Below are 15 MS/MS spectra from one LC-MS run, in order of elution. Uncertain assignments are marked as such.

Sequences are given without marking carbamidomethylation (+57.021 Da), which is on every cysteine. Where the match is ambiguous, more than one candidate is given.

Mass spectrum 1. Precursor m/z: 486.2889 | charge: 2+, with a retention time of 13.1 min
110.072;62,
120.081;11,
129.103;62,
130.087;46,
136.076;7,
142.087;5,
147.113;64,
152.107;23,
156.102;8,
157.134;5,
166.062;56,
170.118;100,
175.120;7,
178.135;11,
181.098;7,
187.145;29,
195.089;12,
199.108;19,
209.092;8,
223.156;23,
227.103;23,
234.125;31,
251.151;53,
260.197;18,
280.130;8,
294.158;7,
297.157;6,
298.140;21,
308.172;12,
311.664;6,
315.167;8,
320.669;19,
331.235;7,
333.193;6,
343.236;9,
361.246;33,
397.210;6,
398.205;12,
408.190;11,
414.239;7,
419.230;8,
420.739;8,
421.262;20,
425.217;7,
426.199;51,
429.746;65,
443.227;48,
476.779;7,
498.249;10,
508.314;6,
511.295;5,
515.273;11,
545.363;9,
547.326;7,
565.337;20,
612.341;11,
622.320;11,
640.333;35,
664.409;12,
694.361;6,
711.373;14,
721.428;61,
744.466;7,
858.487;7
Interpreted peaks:
mz,ion
147.113,y1 +K
361.246,y2 +K(+86.04)
508.314,y3 +F
565.337,y4 +G
664.409,y5 +V
721.428,y6 +G
858.487,y7 +H
429.746,y7++
251.151,b2 +IH
308.172,b3 +G
129.103,y1-H2O
130.087,y1-NH3
343.236,y2-H2O
547.326,y4-H2O
223.156,a2
294.158,internal HGV
419.230,internal GFK(+86.04)
110.072,immonium H
120.081,immonium F
Assignment: IHGVGFK(+86.04)K
Est. probability: 0.90
Other candidates: nothing close
Chemical formula: C46H74N12O11 | Backbone bonds with an ion: 7 of 7 | Taxon: Mus musculus | Neutral mass: 970.563 Da

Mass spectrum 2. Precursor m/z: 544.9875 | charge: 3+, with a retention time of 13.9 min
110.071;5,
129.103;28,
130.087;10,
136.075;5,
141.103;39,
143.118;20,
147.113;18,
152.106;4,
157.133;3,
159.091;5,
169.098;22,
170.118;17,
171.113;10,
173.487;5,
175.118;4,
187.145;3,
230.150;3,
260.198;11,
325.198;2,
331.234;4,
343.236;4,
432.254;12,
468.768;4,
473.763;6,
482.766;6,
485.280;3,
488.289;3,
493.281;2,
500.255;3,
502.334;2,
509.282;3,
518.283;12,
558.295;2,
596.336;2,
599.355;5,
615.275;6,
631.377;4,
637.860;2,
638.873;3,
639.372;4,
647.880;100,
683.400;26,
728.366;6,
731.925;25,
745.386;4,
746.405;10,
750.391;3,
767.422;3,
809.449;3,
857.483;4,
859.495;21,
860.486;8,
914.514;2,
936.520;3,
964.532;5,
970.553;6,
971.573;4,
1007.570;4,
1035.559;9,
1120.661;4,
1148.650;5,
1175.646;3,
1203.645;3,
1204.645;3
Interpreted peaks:
mz,ion
147.113,y1 +K
260.198,y2 +L
331.234,y3 +A
970.553,y9
599.355,y11++ +AR
647.880,y12++ +P
683.400,y13++ +A
731.925,y14++ +P
488.289,y14+++
171.113,b2 +VA
129.103,y1-H2O
130.087,y1-NH3
638.873,y12-H2O++
639.372,y12-NH3++
143.118,a2
141.103,internal AP-CO
169.098,internal AP
325.198,internal PAR
509.282,internal PARPS
Assignment: VAPAPARPSGPSK(+86.04)ALK
Est. probability: 0.75
Other candidates: nothing close
Neutral mass: 1631.941 Da

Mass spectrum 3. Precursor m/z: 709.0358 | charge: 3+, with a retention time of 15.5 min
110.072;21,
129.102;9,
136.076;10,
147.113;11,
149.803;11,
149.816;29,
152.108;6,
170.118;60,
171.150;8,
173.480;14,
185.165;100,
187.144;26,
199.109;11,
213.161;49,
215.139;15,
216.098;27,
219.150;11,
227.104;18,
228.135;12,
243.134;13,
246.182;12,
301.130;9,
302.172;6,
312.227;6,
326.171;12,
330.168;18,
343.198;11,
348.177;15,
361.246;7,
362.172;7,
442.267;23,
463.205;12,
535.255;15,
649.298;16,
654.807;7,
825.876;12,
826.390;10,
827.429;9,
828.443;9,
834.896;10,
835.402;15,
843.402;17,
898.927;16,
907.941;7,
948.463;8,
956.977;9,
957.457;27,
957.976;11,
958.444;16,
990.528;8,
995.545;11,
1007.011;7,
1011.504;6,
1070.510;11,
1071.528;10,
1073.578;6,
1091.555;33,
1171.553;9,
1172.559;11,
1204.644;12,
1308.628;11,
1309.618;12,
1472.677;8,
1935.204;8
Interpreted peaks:
mz,ion
147.113,y1 +K
246.182,y2 +V
535.255,y4 +CE
649.298,y5 +N
1070.510,y9
1171.553,y10 +T
1308.628,y11 +H
654.807,y11++
843.402,y13++ +K(+86.04)Y
956.977,y15++ +VQ
213.161,b2 +IV
312.227,b3 +V
129.102,y1-H2O
834.896,y13-NH3++
898.927,y14-NH3++
948.463,y15-NH3++
185.165,a2
442.267,internal VQK(+86.04)
110.072,immonium H
136.076,immonium Y
835.402,y13-NH3++ iso1
1172.559,y10 iso1
Assignment: IVVQK(+86.04)YHTINGHNCEVK
Est. probability: 0.90
Other candidates: nothing close
Chemical formula: C93H149N27O28S | Backbone bonds with an ion: 10 of 16 | Neutral mass: 2124.086 Da

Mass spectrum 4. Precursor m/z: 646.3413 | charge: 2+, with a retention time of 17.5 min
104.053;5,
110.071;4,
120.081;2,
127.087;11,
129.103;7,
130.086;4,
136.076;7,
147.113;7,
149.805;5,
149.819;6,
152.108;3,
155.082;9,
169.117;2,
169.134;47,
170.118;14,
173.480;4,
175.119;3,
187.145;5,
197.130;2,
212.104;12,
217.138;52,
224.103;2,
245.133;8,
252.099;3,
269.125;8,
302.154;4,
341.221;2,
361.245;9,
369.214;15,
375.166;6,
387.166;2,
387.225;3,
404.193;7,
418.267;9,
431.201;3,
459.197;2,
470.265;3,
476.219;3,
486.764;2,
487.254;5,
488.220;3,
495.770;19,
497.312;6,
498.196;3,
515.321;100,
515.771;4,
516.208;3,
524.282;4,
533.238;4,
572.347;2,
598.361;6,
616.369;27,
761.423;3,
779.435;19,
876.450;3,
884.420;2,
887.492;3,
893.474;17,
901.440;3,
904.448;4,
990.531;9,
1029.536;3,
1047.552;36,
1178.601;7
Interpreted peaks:
mz,ion
147.113,y1 +K
361.245,y2 +K(+86.04)
418.267,y3 +G
515.321,y4 +P
616.369,y5 +T
779.435,y6 +Y
893.474,y7 +N
990.531,y8 +P
495.770,y8++
1047.552,y9 +G
524.282,y9++
1178.601,y10 +M
245.133,b2 +IM
302.154,b3 +G
129.103,y1-H2O
130.086,y1-NH3
497.312,y4-H2O
598.361,y5-H2O
761.423,y6-H2O
876.450,y7-NH3
486.764,y8-H2O++
487.254,y8-NH3++
1029.536,y9-H2O
515.771,y9-NH3++
217.138,a2
127.087,internal GP-CO
155.082,internal GP
212.104,internal PN
269.125,internal GPN
369.214,internal PGK(+86.04)
375.166,internal PNY
470.265,internal TPGK(+86.04)
476.219,internal PNYT
104.053,immonium M
136.076,immonium Y
Assignment: IMGPNYTPGK(+86.04)K
Est. probability: 0.90
Other candidates: nothing close
Chemical formula: C58H94N14O17S | Backbone bonds with an ion: 10 of 10 | Taxon: Mus musculus | Neutral mass: 1290.668 Da

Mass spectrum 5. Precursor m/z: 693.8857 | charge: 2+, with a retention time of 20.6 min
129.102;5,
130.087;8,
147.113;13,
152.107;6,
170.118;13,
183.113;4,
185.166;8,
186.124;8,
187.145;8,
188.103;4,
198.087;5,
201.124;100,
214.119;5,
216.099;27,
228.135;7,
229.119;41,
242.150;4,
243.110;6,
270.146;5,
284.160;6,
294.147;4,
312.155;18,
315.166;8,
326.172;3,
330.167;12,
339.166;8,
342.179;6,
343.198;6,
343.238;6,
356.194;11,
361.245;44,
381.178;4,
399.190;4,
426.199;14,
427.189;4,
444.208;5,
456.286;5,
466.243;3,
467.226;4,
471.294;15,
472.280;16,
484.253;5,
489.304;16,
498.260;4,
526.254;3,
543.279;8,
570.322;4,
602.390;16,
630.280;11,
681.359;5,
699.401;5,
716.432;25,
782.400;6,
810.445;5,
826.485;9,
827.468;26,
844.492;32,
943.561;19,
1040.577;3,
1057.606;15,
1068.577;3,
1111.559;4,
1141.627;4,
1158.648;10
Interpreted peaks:
mz,ion
147.113,y1 +K
361.245,y2 +K(+86.04)
489.304,y3 +Q
602.390,y4 +L
716.432,y5 +N
844.492,y6 +Q
943.561,y7 +V
472.280,y7++
1057.606,y8 +N
1158.648,y9 +T
229.119,b2 +DL
330.167,b3 +T
444.208,b4 +N
543.279,b5 +V
129.102,y1-H2O
130.087,y1-NH3
471.294,y3-H2O
699.401,y5-NH3
827.468,y6-NH3
1040.577,y8-NH3
1141.627,y9-NH3
312.155,b3-H2O
426.199,b4-H2O
526.254,b5-NH3
201.124,a2
186.124,internal NV-CO
188.103,internal TN-CO
198.087,internal TN-H2O
214.119,internal NV
216.099,internal TN
228.135,internal VQ
242.150,internal LQ
243.110,internal QN
315.166,internal TNV
342.179,internal NVQ
343.198,internal QK(+86.04)
356.194,internal QNL
456.286,internal LQK(+86.04)
484.253,internal QNLQ
570.322,internal NLQK(+86.04)
Assignment: DLTNVQNLQK(+86.04)K
Est. probability: 0.90
Other candidates: nothing close
Chemical formula: C59H103N17O21 | Backbone bonds with an ion: 9 of 10 | Taxon: Mus musculus | Neutral mass: 1385.757 Da

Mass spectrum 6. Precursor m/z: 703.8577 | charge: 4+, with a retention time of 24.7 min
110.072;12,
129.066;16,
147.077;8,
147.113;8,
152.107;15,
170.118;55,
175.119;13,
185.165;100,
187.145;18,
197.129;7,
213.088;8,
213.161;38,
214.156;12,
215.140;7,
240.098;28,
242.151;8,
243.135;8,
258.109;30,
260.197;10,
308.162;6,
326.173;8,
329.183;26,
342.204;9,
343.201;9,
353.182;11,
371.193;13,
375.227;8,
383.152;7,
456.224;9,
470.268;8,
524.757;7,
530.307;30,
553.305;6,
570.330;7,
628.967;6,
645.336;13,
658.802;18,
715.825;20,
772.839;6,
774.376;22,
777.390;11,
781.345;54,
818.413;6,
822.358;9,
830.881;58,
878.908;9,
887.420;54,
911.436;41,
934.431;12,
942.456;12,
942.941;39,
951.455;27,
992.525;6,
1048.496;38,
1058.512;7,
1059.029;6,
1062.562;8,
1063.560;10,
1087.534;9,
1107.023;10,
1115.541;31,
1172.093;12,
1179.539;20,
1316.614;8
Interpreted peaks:
mz,ion
175.119,y1 +R
530.307,y4 +QQV
645.336,y5 +D
774.376,y6 +E
911.436,y7 +H
456.224,y7++
1048.496,y8 +H
524.757,y8++
1179.539,y9 +M
1316.614,y10 +H
658.802,y10++
715.825,y11++ +N
781.345,y12++ +M
830.881,y13++ +V
887.420,y14++ +L
951.455,y15++ +Q
1058.512,y16++ +K(+86.04)
1115.541,y18++ +GG
1172.093,y19++ +L
213.161,b2 +VI
342.204,b3 +E
470.268,b4 +Q
772.839,y12-NH3++
822.358,y13-NH3++
878.908,y14-NH3++
942.456,y15-H2O++
942.941,y15-NH3++
1107.023,y18-NH3++
185.165,a2
214.156,internal QL-CO
215.140,internal IE-CO
240.098,internal EQ-H2O
242.151,internal QL
243.135,internal IE
258.109,internal EQ
329.183,internal GGK(+86.04)
343.201,internal K(+86.04)Q
353.182,internal IEQ-H2O
371.193,internal IEQ
383.152,internal MNH
110.072,immonium H
Assignment: VIEQLGGK(+86.04)QLVMNHMHHEDQQVR
Est. probability: 0.90
Other candidates: nothing close
Chemical formula: C119H194N38O37S2 | Backbone bonds with an ion: 18 of 22 | Taxon: Mus musculus | Neutral mass: 2811.402 Da

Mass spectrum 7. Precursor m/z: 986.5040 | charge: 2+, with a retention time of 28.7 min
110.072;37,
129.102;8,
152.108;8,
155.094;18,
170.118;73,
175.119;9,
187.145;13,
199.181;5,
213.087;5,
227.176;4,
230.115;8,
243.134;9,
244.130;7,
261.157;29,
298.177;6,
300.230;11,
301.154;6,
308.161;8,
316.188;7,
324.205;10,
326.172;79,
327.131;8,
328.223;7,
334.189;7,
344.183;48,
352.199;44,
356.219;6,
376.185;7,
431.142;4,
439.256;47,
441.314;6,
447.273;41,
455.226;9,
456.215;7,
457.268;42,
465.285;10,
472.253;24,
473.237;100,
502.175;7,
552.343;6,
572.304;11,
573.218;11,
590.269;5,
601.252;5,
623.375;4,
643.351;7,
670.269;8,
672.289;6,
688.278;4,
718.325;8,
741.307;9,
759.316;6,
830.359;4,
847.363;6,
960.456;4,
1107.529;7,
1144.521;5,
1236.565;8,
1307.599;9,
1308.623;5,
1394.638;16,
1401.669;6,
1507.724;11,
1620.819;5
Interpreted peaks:
mz,ion
175.119,y1 +R
590.269,y4 +HYD
718.325,y5 +Q
847.363,y6 +E
960.456,y7 +L
1107.529,y8 +F
1236.565,y9 +E
1307.599,y10 +A
1394.638,y11 +S
1507.724,y12 +L
1620.819,y13 +L
352.199,b2 +HK(+86.04)
465.285,b3 +L
334.189,b2-H2O
447.273,b3-H2O
324.205,a2
110.072,immonium H
Assignment: HK(+86.04)LLSAEFLEQHYDR
Est. probability: 0.85
Other candidates: nothing close
Chemical formula: C89H134N24O27 | Backbone bonds with an ion: 11 of 14 | Taxon: Mus musculus | Neutral mass: 1970.993 Da

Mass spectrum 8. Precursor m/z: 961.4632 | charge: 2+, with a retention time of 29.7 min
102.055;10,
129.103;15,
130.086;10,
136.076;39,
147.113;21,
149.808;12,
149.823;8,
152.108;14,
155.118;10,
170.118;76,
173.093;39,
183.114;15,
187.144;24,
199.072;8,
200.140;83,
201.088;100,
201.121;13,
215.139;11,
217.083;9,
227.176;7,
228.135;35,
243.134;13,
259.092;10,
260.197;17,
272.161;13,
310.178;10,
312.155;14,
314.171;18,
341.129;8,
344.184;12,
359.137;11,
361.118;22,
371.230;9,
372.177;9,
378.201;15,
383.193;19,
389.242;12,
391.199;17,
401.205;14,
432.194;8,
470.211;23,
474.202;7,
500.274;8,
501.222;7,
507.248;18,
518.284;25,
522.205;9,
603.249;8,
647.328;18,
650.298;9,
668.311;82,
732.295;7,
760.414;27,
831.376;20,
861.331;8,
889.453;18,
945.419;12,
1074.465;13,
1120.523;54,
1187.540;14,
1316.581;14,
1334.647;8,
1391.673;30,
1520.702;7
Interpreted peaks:
mz,ion
147.113,y1 +K
310.178,y2 +Y
470.211,y3 +C
668.311,y5 +PT
831.376,y6 +Y
945.419,y7 +N
1074.465,y8 +E
1187.540,y9 +I
1316.581,y10 +E
228.135,b2 +NI
391.199,b3 +Y
129.103,y1-H2O
130.086,y1-NH3
650.298,y5-H2O
200.140,a2
372.177,internal EIE
507.248,internal YK(+86.04)E
522.205,internal YPTC
102.055,immonium E
136.076,immonium Y
Assignment: NIYK(+86.04)EIENYPTCYK picked at isotope +1
Est. probability: 0.90
Other candidates: nothing close
Chemical formula: C87H129N19O28S | Backbone bonds with an ion: 11 of 13 | Taxon: Mus musculus | Neutral mass: 1920.912 Da (M+1 peak)

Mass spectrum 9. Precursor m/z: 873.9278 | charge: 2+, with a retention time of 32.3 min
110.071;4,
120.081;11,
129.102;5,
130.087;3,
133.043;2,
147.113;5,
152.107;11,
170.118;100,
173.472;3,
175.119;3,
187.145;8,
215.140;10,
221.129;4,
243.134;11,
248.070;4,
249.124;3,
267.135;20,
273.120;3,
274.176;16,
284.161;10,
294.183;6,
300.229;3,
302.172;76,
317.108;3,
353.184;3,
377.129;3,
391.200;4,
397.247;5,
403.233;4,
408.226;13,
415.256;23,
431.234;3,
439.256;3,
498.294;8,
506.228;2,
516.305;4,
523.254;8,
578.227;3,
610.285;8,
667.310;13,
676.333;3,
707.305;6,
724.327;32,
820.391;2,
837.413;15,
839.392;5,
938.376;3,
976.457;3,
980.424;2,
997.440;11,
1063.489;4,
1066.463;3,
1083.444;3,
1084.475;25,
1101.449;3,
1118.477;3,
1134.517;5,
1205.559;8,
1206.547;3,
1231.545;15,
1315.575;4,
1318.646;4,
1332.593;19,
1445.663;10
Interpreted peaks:
mz,ion
147.113,y1 +K
294.183,y2 +F
408.226,y3 +N
523.254,y4 +D
610.285,y5 +S
667.310,y6 +G
724.327,y7 +G
837.413,y8 +L
997.440,y9 +C
1084.475,y10 +S
1231.545,y11 +F
1332.593,y12 +T
302.172,b2 +SK(+86.04)
415.256,b3 +L
516.305,b4 +T
129.102,y1-H2O
130.087,y1-NH3
391.200,y3-NH3
506.228,y4-NH3
707.305,y7-NH3
820.391,y8-NH3
980.424,y9-NH3
1066.463,y10-H2O
1315.575,y12-NH3
284.161,b2-H2O
397.247,b3-H2O
498.294,b4-H2O
274.176,a2
187.145,internal LT-CO
215.140,internal LT
221.129,internal TF-CO
248.070,internal SC
249.124,internal TF
317.108,internal SDN
120.081,immonium F
133.043,immonium C(cam)
Assignment: SK(+86.04)LTFSCLGGSDNFK
Est. probability: 0.90
Other candidates: nothing close
Chemical formula: C76H119N19O26S | Backbone bonds with an ion: 13 of 14 | Taxon: Mus musculus | Neutral mass: 1745.841 Da

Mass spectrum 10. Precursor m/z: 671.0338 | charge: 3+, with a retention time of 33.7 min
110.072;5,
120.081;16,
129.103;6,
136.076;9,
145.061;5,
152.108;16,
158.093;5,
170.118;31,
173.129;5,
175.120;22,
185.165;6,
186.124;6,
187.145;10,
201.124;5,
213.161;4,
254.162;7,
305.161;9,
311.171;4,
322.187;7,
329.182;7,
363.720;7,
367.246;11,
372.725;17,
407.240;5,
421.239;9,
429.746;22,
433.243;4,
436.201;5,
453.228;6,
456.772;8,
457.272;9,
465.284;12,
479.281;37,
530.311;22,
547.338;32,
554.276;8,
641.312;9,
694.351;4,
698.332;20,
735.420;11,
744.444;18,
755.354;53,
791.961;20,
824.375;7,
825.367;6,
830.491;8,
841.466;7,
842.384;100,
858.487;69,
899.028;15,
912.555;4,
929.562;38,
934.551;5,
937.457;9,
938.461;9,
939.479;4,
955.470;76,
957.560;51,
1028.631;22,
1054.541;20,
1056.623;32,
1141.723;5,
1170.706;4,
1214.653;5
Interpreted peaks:
mz,ion
175.120,y1 +R
322.187,y2 +F
453.228,y3 +M
554.276,y4 +T
641.312,y5 +S
698.332,y6 +G
755.354,y7 +G
842.384,y8 +S
955.470,y9 +L
1054.541,y10 +V
254.162,b2 +RP
367.246,b3 +L
530.311,b4 +Y
744.444,b5 +K(+86.04)
372.725,b5++
858.487,b6 +N
429.746,b6++
957.560,b7 +V
479.281,b7++
1056.623,b8 +V
158.093,y1-NH3
305.161,y2-NH3
436.201,y3-NH3
824.375,y8-H2O
937.457,y9-H2O
363.720,b5-H2O++
841.466,b6-NH3
830.491,a6
929.562,a7
1028.631,a8
145.061,internal SG
173.129,internal LS-CO
185.165,internal VL-CO
201.124,internal LS
213.161,internal VL
329.182,internal K(+86.04)N
120.081,immonium F
136.076,immonium Y
938.461,y9-H2O iso1
Assignment: RPLYK(+86.04)NVVLSGGSTMFR
Est. probability: 0.90
Other candidates: nothing close
Chemical formula: C90H147N25O25S | Backbone bonds with an ion: 15 of 16 | Taxon: Mus musculus | Neutral mass: 2010.080 Da

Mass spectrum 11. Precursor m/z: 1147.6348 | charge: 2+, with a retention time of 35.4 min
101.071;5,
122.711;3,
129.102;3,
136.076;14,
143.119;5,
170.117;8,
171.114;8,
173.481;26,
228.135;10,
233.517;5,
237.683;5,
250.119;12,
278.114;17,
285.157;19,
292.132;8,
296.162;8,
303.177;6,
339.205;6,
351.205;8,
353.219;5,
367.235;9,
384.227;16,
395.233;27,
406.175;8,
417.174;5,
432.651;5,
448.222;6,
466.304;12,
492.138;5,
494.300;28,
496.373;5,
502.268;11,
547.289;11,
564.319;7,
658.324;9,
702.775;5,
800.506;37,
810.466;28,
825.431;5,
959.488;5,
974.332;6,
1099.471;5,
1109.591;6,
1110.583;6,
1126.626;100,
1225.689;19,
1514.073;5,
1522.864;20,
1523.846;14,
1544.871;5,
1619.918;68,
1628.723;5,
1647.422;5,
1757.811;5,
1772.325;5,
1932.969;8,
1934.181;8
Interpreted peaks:
mz,ion
303.177,y2 +QR
800.506,y6
1126.626,y10
1225.689,y11 +V
1522.864,y14 +PTV
1619.918,y15 +P
810.466,y15++
384.227,b4
547.289,b5 +Y
1109.591,y10-NH3
658.324,b6-NH3
129.102,a2
143.119,internal GI-CO
171.114,internal GI
228.135,internal IN
250.119,internal NY-CO
278.114,internal NY
285.157,internal GIN
292.132,internal YQ
296.162,internal PPT
353.219,internal VVPG
395.233,internal PPTV
406.175,internal NYQ
448.222,internal GINY
494.300,internal PPTVV
101.071,immonium Q
136.076,immonium Y
Assignment: VGINYQPPTVVPGGDLAK(+86.04)VQR
Est. probability: 0.35
Other candidates: nothing close
Neutral mass: 2293.255 Da

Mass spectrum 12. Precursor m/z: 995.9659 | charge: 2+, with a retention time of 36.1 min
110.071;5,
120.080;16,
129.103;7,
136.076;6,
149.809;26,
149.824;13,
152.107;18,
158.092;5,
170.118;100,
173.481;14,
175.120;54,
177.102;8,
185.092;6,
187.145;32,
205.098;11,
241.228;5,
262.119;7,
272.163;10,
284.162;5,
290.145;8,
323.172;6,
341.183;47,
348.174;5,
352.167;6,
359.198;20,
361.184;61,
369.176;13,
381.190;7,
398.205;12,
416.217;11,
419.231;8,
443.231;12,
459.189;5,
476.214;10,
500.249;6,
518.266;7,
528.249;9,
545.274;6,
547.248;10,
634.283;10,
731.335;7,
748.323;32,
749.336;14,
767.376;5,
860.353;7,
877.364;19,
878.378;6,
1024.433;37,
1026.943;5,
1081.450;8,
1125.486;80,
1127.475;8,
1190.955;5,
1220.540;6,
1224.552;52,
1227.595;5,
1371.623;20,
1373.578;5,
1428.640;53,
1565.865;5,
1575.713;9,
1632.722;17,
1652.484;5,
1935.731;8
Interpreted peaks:
mz,ion
175.120,y1 +R
290.145,y2 +D
361.184,y3 +A
476.214,y4 +D
547.248,y5 +A
634.283,y6 +S
748.323,y7 +N
877.364,y8 +E
1024.433,y9 +F
1125.486,y10 +T
1224.552,y11 +V
1371.623,y12 +F
1428.640,y13 +G
1575.713,y14 +F
1632.722,y15 +G
359.198,b3 +GSK(+86.04)
416.217,b4 +G
767.376,b7 +FGF
158.092,y1-NH3
459.189,y4-NH3
860.353,y8-NH3
341.183,b3-H2O
398.205,b4-H2O
545.274,b5-H2O
177.102,internal GF-CO
205.098,internal GF
262.119,internal GFG
272.163,internal K(+86.04)G
352.167,internal FGF
419.231,internal K(+86.04)GF
120.080,immonium F
Assignment: GSK(+86.04)GFGFVTFENSADADR
Est. probability: 0.90
Other candidates: nothing close
Chemical formula: C87H127N23O31 | Backbone bonds with an ion: 15 of 17 | Neutral mass: 1989.917 Da

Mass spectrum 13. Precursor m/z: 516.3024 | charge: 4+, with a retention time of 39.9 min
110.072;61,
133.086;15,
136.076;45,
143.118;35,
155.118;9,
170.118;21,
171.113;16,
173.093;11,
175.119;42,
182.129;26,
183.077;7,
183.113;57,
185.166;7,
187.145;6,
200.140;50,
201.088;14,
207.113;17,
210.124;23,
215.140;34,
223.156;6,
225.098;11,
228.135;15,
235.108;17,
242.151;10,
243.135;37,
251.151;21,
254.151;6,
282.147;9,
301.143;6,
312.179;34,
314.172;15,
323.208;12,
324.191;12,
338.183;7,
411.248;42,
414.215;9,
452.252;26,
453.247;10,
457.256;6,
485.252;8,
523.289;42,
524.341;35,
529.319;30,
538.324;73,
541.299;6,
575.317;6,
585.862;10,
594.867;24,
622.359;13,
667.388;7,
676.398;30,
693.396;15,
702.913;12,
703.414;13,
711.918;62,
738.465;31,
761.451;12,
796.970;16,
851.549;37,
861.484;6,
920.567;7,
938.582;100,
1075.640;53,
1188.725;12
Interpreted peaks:
mz,ion
175.119,y1 +R
312.179,y2 +H
411.248,y3 +V
738.465,y5 +K(+86.04)I
851.549,y6 +L
938.582,y7 +S
1075.640,y8 +H
538.324,y8++
1188.725,y9 +L
594.867,y9++
676.398,y10++ +Y
711.918,y11++ +A
761.451,y12++ +V
796.970,y13++ +A
861.484,y14++ +E
228.135,b2 +QV
541.299,b5 +LEA
920.567,y7-H2O
529.319,y8-H2O++
585.862,y9-H2O++
667.388,y10-H2O++
702.913,y11-H2O++
210.124,b2-H2O
323.208,b3-H2O
324.191,b3-NH3
452.252,b4-H2O
523.289,b5-H2O
622.359,b6-H2O
693.396,b7-H2O
200.140,a2
143.118,internal AV-CO
171.113,internal AV
173.093,internal EA-CO
183.077,internal EA-H2O
201.088,internal EA
207.113,internal AY-CO
215.140,internal LE-CO
223.156,internal LH-CO
225.098,internal HS
235.108,internal AY
242.151,internal AVA
243.135,internal LE
251.151,internal LH
314.172,internal LEA
338.183,internal LHS
414.215,internal YLH
485.252,internal AYLH
110.072,immonium H
136.076,immonium Y
703.414,y11-H2O++ iso1
Assignment: QVLEAVAYLHSLK(+86.04)IVHR
Est. probability: 0.90
Other candidates: nothing close
Chemical formula: C95H156N26O25 | Backbone bonds with an ion: 14 of 16 | Taxon: Mus musculus | Neutral mass: 2061.180 Da

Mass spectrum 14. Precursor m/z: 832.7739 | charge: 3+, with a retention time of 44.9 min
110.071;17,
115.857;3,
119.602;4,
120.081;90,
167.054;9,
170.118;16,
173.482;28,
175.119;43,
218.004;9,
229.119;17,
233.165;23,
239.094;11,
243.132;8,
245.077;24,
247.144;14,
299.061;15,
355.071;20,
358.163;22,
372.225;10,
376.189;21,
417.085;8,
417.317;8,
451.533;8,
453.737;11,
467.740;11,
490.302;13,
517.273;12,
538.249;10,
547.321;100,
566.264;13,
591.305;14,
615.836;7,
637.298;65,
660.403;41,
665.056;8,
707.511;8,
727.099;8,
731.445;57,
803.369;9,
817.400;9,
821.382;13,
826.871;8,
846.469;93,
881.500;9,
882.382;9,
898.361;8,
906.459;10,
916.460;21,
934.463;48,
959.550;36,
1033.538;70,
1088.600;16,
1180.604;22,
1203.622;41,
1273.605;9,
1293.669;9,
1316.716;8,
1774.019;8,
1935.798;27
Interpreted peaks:
mz,ion
175.119,y1 +R
490.302,y3 +TK(+86.04)
547.321,y4 +G
660.403,y5 +I
731.445,y6 +A
846.469,y7 +D
959.550,y8 +I
1088.600,y9 +E
1203.622,y10 +D
1316.716,y11 +I
566.264,b5
637.298,b6 +A
821.382,b8 +PS
934.463,b9 +I
467.740,b9++
1033.538,b10 +V
517.273,b10++
1180.604,b11 +F
1293.669,b12 +I
372.225,y2-NH3
803.369,b8-H2O
916.460,b9-H2O
229.119,internal ID
243.132,internal EI
245.077,internal DE
247.144,internal VF
358.163,internal IDE
376.189,internal FID
110.071,immonium H
120.081,immonium F
Assignment: VAEEHAPSIVFIDEIDAIGTK(+86.04)R
Est. probability: 0.90
Other candidates: nothing close
Chemical formula: C111H178N28O37 | Backbone bonds with an ion: 15 of 21 | Taxon: Mus musculus | Neutral mass: 2495.300 Da

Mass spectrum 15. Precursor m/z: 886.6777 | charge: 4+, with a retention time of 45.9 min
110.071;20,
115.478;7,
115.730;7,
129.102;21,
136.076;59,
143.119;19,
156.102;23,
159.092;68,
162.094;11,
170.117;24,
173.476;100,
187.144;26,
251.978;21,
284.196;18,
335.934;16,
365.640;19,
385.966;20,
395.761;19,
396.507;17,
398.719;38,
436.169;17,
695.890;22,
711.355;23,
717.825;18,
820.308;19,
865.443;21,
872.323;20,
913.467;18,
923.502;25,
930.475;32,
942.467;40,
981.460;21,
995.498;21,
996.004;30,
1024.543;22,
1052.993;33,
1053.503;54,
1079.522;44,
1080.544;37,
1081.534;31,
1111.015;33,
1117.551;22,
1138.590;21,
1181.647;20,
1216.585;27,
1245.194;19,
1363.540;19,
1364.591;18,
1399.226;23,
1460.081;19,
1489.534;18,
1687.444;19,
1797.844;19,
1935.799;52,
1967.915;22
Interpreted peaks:
mz,ion
942.467,y7
1079.522,y8 +H
1216.585,y9 +H
865.443,y12++ +K(+86.04)IW
995.498,y14++ +ME
1052.993,y15++ +D
923.502,b8
1024.543,b9 +T
1138.590,b10 +N
711.355,b12-H2O++
284.196,internal GII
110.071,immonium H
136.076,immonium Y
159.092,immonium W
996.004,y14++ iso1
1053.503,y15++ iso1
Assignment: YPIEHGIITNWDDMEK(+86.04)IWHHTFYNELR
Est. probability: 0.40
Other candidates: nothing close
Neutral mass: 3542.682 Da

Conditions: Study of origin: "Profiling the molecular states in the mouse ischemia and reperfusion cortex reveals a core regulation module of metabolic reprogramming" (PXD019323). The sample derives from Mus musculus. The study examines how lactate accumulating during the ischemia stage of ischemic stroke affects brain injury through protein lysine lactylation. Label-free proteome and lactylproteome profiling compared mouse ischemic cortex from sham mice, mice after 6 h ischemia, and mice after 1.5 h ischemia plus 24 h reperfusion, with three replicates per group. The proteins underwent trypsin digestion. Instrument = Q Exactive Plus; fragmentation = HCD.